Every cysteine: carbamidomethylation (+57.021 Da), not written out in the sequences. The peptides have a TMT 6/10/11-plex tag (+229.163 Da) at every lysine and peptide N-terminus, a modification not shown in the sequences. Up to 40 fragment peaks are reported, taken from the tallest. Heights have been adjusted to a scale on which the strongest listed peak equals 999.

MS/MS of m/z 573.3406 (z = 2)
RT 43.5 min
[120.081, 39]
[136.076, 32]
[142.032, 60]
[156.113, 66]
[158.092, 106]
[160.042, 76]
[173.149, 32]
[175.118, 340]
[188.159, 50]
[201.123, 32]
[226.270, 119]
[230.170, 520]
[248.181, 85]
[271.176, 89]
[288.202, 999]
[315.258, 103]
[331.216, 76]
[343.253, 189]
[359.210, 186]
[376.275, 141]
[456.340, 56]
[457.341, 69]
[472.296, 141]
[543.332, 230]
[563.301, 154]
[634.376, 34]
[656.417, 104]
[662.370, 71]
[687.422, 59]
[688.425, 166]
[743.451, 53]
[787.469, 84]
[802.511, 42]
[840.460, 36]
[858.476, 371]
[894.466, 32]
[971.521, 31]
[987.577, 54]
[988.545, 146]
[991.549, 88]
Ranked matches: {"ELALSDLR": "99%"}
Modified residues: only the fixed ones | Explained intensity: 63% | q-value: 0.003 | From protein: Centrosomal protein of 135 kDa (CEP135, Q66GS9) | Measured neutral mass: 1144.667 Da | Order not shown by the fragments: none
Explained peaks: 175.118 [y1 +R], 288.202 [y2 +L], 787.469 [y7], 359.210 [b1 +E], 472.296 [b2 +L], 543.332 [b3 +A], 656.417 [b4 +L], 743.451 [b5 +S], 858.476 [b6 +D], 158.092 [y1-NH3], 271.176 [y2-NH3], 840.460 [b6-H2O], 331.216 [a1], 201.123 [internal LS], 230.170 [cleaved tag]

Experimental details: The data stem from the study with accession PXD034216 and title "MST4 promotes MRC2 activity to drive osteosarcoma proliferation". Source organism: Homo sapiens. Sample details: strain: SaOS-2; material: osteosarcoma cells; tmt mix: MST4 overexpression and empty vector control, three replicates each. Peptides were generated by digestion with trypsin. The mass spectrometer used was Orbitrap Fusion, with HCD as the fragmentation method.